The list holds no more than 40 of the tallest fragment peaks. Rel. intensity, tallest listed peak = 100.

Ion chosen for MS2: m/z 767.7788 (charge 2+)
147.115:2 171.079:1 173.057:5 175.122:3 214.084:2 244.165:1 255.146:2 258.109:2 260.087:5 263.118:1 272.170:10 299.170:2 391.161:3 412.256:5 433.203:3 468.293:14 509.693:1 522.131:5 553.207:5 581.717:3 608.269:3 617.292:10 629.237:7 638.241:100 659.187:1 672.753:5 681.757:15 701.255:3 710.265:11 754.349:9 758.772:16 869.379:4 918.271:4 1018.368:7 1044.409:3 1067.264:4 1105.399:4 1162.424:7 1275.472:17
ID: DGSP[Oxidation]GSC[Methylthio]DHC[Methylthio]PVPR
Estimated confidence: 90%
Modified residues: oxidation on P4, methylthio (MMTS) blocking on C7 and methylthio (MMTS) blocking on C10; Precursor mass error: -2.5 ppm; Explained intensity: 91%; Protein: Col_cuticle_N domain-containing protein (HPBE_LOCUS23064, A0A183GK47); Location: 260-273; Organism: Heligmosomoides polygyrus; Neutral mass: 1533.543 Da
Peak identities:
147.115 2 n/a
171.079 1 n/a
173.057 5 b2
175.122 3 y1
214.084 2 n/a
244.165 1 n/a
255.146 2 y2-NH3
258.109 2 internal GSP[Oxidation]
260.087 5 b3
263.118 1 n/a
272.170 10 y2
299.170 2 n/a
391.161 3 n/a
412.256 5 n/a
433.203 3 n/a
468.293 14 y4
509.693 1 y8^2
522.131 5 internal P[Oxidation]GSC[Methylthio]D
553.207 5 y9^2
581.717 3 y10^2
608.269 3 n/a
617.292 10 y5
629.237 7 y11-H2O^2
638.241 100 y11^2
659.187 1 internal P[Oxidation]GSC[Methylthio]DH
672.753 5 y12-H2O^2
681.757 15 y12^2
701.255 3 y13-H2O^2
710.265 11 y13^2
754.349 9 y6
758.772 16 precursor-H2O^2
869.379 4 y7
918.271 4 b9
1018.368 7 y8
1044.409 3 n/a
1067.264 4 b10
1105.399 4 y9
1162.424 7 y10
1275.472 17 y11

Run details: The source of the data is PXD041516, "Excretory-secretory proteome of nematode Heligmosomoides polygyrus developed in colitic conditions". Sample source (organism): Heligmosomoides polygyrus bakeri. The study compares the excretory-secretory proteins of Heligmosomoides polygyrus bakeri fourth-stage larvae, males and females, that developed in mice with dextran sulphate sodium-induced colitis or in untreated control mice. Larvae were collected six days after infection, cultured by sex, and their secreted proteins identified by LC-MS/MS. Recorded for this sample: material: excretory-secretory products; time: L4 stage (6 days post infection). The sample was digested using trypsin. The instrument was LTQ Orbitrap Elite.